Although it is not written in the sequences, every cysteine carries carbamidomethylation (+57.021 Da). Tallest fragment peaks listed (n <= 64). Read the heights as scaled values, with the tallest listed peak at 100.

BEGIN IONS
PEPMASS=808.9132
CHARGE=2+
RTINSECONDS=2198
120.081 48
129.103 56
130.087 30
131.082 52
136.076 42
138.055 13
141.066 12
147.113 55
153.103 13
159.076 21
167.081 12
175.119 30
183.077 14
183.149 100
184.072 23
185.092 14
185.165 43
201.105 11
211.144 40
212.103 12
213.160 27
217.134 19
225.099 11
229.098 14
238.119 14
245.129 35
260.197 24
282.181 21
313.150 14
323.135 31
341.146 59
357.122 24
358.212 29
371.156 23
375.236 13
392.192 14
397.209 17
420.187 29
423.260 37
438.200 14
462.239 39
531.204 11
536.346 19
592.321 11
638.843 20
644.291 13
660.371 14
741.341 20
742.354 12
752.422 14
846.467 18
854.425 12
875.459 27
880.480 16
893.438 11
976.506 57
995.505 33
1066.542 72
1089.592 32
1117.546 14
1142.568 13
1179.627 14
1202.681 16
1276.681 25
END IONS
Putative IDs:
1) [Gln->pyro-Glu]-QAGTPLADQTDIYLK (99%)
Formula: C72H113N17O25
Bonds covered: 11 of 14
Order not shown by the fragments: Q1-A2, G3-T4, T10-D11
Assigned peaks: y1-H2O = 129.10, y1-NH3 = 130.09, imm. Y = 136.08, y1 = 147.11, b2 = 183.08, a3 = 212.10, y2 = 260.20, internal PLA = 282.18, a4 = 313.15, b4-H2O = 323.14, b4 = 341.15, internal PLAD = 397.21, b5-H2O = 420.19, y3 = 423.26, b5 = 438.20, y4 = 536.35, y11++ = 638.84, y6 = 752.42, y7 = 880.48, y8 = 995.51, y9 = 1066.54, y10 = 1179.63, y11 = 1276.68

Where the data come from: Sample from Echinococcus multilocularis. Sample details: material: metacestode vesicle tissue; method: nanoLC C18, Q Exactive, data-dependent label-free. enzyme=trypsin. Peptide fragmentation: HCD.